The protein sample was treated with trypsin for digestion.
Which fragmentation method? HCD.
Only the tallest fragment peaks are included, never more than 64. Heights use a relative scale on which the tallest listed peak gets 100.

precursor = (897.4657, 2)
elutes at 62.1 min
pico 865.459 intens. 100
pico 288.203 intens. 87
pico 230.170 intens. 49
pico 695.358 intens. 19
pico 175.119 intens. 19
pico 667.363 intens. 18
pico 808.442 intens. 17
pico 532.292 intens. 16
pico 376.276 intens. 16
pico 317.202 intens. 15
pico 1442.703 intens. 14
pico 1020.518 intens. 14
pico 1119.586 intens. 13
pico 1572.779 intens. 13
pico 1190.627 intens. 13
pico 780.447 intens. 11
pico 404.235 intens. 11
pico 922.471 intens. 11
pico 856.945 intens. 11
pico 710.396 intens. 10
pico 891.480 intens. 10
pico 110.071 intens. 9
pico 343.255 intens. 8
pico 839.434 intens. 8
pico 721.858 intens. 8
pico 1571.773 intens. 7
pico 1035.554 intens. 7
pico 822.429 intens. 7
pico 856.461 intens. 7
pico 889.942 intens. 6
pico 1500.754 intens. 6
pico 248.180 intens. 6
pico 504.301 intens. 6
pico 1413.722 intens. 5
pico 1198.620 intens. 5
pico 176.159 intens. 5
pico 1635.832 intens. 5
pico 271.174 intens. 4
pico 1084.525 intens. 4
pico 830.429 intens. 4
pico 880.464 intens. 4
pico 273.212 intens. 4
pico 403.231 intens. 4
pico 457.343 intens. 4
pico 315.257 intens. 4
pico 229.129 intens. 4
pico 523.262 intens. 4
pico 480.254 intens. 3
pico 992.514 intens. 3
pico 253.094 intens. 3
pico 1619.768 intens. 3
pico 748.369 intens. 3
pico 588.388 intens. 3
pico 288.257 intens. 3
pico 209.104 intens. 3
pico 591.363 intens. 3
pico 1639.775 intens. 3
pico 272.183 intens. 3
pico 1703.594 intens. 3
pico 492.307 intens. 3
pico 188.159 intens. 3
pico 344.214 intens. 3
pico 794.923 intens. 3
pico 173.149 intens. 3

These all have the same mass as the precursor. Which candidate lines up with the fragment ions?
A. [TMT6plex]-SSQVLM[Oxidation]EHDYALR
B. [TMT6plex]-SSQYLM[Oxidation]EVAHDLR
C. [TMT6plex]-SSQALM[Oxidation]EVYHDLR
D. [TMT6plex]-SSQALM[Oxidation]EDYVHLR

[TMT6plex]-SSQYLM[Oxidation]EVAHDLR, option B.

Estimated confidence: 0.90
Fragment assignments: 110.071 is imm H, 175.119 is y1, 230.170 is tag ion, 271.174 is y2-NH3, 288.203 is y2, 317.202 is b1, 403.231 is y3, 404.235 is b2, 504.301 is a3, 523.262 is y4-NH3, 532.292 is b3, 667.363 is a4, 695.358 is b4, 710.396 is y6, 780.447 is a5, 808.442 is b5, 839.434 is y7, 865.459 is precursor-CH4SO(2+), 891.480 is b6-CH4SO, 922.471 is y8-CH4SO, 1020.518 is b7-CH4SO, 1035.554 is y9-CH4SO, 1084.525 is b7, 1119.586 is b8-CH4SO, 1190.627 is b9-CH4SO, 1198.620 is y10-CH4SO, 1413.722 is y12-CH4SO, 1442.703 is b11-CH4SO